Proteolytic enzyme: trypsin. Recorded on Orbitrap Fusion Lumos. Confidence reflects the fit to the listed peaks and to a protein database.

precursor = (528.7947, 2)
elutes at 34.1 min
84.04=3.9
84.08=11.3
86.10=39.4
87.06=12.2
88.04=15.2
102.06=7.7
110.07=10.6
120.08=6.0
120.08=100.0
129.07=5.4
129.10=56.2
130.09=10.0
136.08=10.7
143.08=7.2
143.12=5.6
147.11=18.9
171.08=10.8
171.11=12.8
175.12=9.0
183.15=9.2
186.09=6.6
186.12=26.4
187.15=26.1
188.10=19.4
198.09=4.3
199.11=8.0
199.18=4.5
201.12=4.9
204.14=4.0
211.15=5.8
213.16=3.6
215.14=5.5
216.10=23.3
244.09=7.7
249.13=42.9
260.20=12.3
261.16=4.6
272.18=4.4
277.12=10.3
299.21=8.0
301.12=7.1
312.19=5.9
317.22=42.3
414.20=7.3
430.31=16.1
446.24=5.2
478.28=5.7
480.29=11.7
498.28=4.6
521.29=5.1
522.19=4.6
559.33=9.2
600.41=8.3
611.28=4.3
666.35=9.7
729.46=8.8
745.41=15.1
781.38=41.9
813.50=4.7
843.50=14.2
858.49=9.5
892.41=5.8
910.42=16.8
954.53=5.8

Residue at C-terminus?
Lysine, symbol K.

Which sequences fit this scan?
TPLWLNANK
Probability correct: 0.99

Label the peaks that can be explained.
84.08 = K-NH3 immonium, 86.10 = L/I immonium, 87.06 = N immonium, 129.10 = y1-H2O, 130.09 = y1-NH3, 147.11 = y1, 171.11 = a2, 199.11 = b2, 261.16 = y2, 312.19 = b3, 446.24 = y4, 478.28 = y8++, 498.28 = b4, 559.33 = y5, 745.41 = y6, 858.49 = y7